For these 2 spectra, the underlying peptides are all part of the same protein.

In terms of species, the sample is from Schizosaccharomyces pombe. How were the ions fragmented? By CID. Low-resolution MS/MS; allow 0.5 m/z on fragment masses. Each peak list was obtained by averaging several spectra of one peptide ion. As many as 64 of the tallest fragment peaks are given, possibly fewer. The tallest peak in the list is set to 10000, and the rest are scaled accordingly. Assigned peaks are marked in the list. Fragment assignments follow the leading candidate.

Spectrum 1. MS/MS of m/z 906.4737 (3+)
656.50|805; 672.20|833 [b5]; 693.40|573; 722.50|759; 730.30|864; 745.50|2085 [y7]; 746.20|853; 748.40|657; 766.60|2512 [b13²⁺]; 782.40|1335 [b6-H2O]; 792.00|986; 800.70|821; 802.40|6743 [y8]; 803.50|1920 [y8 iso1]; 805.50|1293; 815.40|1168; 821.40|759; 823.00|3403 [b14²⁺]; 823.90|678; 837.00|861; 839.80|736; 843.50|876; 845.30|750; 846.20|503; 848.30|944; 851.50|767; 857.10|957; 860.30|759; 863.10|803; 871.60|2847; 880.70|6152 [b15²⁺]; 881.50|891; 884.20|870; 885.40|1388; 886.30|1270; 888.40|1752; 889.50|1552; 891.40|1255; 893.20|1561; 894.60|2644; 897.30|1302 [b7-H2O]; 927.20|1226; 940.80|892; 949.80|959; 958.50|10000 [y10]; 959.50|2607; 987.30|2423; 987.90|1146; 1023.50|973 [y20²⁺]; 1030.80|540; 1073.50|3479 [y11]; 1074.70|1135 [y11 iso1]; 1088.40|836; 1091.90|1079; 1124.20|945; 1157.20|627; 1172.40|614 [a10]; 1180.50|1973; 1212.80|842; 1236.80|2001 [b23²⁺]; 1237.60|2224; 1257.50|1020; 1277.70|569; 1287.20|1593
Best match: IYEEHKDPSTIM[Oxidation]ALDGVGTTALLVK
How sure: 99%

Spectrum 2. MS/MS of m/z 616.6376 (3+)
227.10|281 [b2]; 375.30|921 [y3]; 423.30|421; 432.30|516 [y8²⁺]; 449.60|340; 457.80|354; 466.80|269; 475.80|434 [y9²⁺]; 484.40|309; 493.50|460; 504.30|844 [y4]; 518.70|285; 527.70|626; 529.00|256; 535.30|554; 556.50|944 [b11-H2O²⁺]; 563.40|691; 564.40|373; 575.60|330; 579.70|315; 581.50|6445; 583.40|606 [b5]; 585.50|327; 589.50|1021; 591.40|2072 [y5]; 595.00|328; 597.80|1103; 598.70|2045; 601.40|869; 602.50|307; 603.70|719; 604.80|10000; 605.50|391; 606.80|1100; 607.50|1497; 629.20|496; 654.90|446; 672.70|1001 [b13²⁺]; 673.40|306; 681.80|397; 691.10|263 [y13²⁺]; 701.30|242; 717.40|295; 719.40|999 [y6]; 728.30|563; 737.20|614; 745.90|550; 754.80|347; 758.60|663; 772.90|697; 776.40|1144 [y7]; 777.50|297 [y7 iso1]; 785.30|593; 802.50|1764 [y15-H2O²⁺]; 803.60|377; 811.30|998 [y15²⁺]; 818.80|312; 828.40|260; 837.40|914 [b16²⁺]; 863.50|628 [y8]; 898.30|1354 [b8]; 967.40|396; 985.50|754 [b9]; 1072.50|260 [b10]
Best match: ILIQDSDLSSGQSEAER
How sure: 99%

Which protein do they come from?
Mannan polymerase complex subunit mnn9 (mnn9, O36022).

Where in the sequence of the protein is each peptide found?
ILIQDSDLSSGQSEAER (135-151), IYEEHKDPSTIMALDGVGTTALLVK (265-289).

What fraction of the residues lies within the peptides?
42 of 337 residues covered (12%).